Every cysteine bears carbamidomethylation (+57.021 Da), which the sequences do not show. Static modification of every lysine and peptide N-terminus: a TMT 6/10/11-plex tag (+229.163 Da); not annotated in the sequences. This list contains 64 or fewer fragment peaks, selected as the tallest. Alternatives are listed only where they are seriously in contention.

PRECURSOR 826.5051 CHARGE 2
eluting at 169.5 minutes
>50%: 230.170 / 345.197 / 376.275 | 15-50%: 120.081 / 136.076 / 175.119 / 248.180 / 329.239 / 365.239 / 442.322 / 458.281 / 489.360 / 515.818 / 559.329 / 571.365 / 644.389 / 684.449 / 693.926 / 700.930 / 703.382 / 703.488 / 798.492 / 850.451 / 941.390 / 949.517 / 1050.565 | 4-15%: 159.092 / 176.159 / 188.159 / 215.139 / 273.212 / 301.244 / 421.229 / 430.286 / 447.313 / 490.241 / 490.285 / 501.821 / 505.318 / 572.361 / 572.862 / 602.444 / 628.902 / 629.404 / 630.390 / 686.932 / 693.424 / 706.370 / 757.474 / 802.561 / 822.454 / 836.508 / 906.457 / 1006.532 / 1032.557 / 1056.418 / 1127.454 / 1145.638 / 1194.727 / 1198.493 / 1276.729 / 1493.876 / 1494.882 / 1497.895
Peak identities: y1 +K at 376.275, y2 +L at 489.360, y3 +I at 602.444, y4 +T at 703.488, y5 +V at 802.561, y9 at 1194.727, b1 +D at 345.197, b2 +L at 458.281, b3 +T at 559.329, b5 +GS at 703.382, b6 +F at 850.451, b7 +V at 949.517, b8 +T at 1050.565, b10 +IL at 1276.729, b8-H2O at 1032.557, b9-H2O at 1145.638, a2 at 430.286, a6 at 822.454, immonium F at 120.081, cleaved tag at 230.170
Leading candidate: DLTGSFVTILK, 0.99
Mass error: -0.3 ppm | Bonds covered: 9 of 10 | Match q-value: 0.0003 | From protein: AP-4 complex subunit epsilon-1 (AP4E1, Q9UPM8) | Residues: 242-252 | Observed mass: 1650.996 Da | Order not shown by the fragments: G4-S5

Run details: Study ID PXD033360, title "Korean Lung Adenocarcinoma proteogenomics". The analysed material came from Homo sapiens. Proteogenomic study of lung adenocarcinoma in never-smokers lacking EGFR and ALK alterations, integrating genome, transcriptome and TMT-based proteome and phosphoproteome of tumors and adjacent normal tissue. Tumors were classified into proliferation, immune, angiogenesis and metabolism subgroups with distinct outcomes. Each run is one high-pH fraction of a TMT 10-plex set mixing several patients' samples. Sample conditions: material: lung tissue; clinical group: never-smoker lung adenocarcinoma without EGFR or ALK alteration; extract: tryptic peptides, high-pH reversed-phase fraction, global proteome; fraction: 22. Digestion protease: trypsin. Measured on Q Exactive (HCD).